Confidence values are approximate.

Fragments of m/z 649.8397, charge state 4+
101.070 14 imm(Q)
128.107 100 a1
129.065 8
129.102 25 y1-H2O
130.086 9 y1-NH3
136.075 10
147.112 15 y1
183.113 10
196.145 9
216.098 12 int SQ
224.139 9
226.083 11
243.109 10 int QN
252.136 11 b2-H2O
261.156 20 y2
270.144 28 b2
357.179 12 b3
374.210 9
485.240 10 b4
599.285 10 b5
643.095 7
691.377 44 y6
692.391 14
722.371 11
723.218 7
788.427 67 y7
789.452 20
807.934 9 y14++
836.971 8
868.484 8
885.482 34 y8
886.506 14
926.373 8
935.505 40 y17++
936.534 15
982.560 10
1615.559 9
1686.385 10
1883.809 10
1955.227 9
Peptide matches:
* [Acetyl]-INSQNQPTGIHREPPPPPFSVNK [confident, 99%]
Molecular formula: C115H178N34O35
Monoisotopic mass: 2595.3194 Da
Share of listed intensity explained: 68%
Bond coverage: 11 of 22
Stretches of unproven order: I1-N2, P7-G9, I10-P15, P18-V21

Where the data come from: Source species: Homo sapiens. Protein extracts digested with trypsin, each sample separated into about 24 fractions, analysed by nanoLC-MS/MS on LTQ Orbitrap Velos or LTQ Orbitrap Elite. The peptides come from proteins digested with trypsin. Fragmentation = HCD.